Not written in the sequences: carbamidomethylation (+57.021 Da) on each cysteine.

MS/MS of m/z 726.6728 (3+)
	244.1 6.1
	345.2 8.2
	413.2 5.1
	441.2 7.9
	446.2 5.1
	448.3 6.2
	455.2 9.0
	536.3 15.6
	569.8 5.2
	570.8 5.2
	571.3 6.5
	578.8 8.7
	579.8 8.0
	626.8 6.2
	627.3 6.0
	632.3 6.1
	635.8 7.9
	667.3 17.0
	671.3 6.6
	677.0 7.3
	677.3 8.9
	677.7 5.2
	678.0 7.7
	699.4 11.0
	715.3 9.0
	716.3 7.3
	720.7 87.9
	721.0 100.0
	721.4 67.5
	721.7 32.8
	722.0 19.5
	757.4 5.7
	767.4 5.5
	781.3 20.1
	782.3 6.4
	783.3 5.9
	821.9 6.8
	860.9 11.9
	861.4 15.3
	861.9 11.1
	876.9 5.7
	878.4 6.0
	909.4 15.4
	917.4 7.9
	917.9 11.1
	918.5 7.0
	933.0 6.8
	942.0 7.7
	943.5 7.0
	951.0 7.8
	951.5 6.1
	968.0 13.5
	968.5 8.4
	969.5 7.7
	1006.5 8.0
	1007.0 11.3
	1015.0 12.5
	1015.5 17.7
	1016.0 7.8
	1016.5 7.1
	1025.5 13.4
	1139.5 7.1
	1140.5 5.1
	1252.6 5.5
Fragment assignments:
244.1  b2
345.2  b3
441.2  b4-NH3
455.2  y7^2+
536.3  y4
569.8  b10-H2O^2+
578.8  b10^2+
667.3  y5
671.3  b6
677.3  b17^3+
699.4  b12^2+
721.0  prec-H2O^3+
767.4  b7-NH3
781.3  y6
782.3  y6 M+1
821.9  b14^2+
860.9  y14^2+
876.9  b15-H2O^2+
909.4  y7
917.4  y15^2+
968.0  y16^2+
1006.5  b17-NH3^2+ or b17-H2O^2+
1015.5  b17^2+
1025.5  y17^2+
1139.5  b10-NH3
1140.5  b10-NH3 M+1
1252.6  b11-NH3
Plausible peptides: {"QDTIGRLQDEIQNMKEEM": "99%"}
Modifications: none
Molecular formula: C88H148N26O34S2
Theoretical neutral mass: 2177.0093 Da
Precursor mass error: -5.8 ppm
Matched intensity: 44%
Backbone bonds with an ion: 11 of 17
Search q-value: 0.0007
From protein: Vimentin (VIM, P08670)
Organism: Homo sapiens
Precursor neutral mass: 2176.997 Da
Specificity: one end was not made by the enzyme
Order not shown by the fragments: G5-R6, L7-E10, K15-E17

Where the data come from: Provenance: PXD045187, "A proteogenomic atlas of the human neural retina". Species of origin: Homo sapiens. Recorded for this sample: material: neural retina; clinical group: healthy (no visual impairment). The peptides result from digestion with chymotrypsin. What were the spectra measured on? timsTOF Pro 2. Fragment m/z values are accurate only to about 0.5.